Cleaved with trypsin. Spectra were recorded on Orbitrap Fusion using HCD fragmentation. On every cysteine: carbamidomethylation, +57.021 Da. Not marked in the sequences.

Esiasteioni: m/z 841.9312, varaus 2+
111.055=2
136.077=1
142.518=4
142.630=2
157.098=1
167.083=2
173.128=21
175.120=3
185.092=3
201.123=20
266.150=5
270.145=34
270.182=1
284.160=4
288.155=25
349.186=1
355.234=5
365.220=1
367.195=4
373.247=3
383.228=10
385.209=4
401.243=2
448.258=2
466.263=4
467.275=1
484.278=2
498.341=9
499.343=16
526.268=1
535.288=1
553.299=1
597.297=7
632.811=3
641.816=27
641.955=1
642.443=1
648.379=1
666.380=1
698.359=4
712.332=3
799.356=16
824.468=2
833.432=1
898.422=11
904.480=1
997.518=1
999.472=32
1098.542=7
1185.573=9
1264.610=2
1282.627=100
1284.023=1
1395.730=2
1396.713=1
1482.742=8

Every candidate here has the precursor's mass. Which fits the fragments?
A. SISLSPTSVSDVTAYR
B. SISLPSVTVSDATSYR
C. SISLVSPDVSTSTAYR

B, namely SISLPSVTVSDATSYR.

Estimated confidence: very strong, 99%
Interpreted peaks: 136.077 Imm-Y, 157.098 internal PS-CO, 167.083 internal PS-H2O, 173.128 a2, 175.120 y1, 185.092 internal PS, 201.123 b2, 266.150 internal PSV-H2O, 270.145 b3-H2O, 284.160 internal PSV, 288.155 b3, 373.247 a4, 383.228 b4-H2O, 385.209 internal SLPS, 401.243 b4, 484.278 internal PSVTV, 597.297 y5, 632.811 y12-H2O^2+, 641.816 y12^2+, 666.380 b7-H2O, 698.359 y13^2+, 712.332 y6, 799.356 y7, 898.422 y8, 999.472 y9, 1098.542 y10, 1185.573 y11, 1264.610 y12-H2O, 1282.627 y12, 1482.742 y14